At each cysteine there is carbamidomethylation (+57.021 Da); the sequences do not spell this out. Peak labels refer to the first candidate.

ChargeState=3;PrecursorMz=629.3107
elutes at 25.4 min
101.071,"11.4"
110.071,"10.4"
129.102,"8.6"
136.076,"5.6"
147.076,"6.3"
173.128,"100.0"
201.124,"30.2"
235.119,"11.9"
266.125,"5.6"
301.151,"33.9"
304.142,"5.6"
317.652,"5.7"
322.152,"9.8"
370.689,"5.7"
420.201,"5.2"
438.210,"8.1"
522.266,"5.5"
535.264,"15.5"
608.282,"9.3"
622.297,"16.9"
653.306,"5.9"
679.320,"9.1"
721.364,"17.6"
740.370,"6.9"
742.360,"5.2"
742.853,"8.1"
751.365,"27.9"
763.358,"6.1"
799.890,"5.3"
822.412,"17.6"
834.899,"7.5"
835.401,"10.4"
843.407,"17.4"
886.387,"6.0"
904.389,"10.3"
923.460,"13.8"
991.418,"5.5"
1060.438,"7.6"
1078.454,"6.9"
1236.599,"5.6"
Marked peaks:
101.071: immonium Q
110.071: immonium H
147.076: y1
173.128: a2
201.124: b2
235.119: internal-PH
266.125: internal-HQ
301.151: y3
304.142: internal-SPH-H2O
322.152: internal-SPH
420.201: y4-H2O
438.210: y4
522.266: b5
535.264: y5
622.297: y6
721.364: y7
742.360: y14-H2O 2+
742.853: y14-NH3 2+
751.365: y14 2+
799.890: y15 2+
822.412: y8
834.899: y16-NH3 2+
835.401: b8
843.407: y16 2+
923.460: y9
1236.599: y12
Likeliest peptide: TVSPHQGQQTTVSPHPGQ (0.99)
Modifications: none
Formula: C79H124N26O28
Calculated monoisotopic mass: 1884.9078 Da
Mass error: +1.3 ppm
Share of listed intensity explained: 81%
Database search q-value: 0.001
Order not fixed by the main ion series: T1-V2, G7-Q8, P16-G17

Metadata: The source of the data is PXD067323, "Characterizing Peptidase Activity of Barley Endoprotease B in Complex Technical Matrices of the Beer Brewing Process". Organisms in this study: Hordeum vulgare subsp. vulgare and Komagataella phaffii. These peptides were analyzed without prior protease digestion. The spectra come from Orbitrap Fusion Lumos, and fragmentation was by HCD.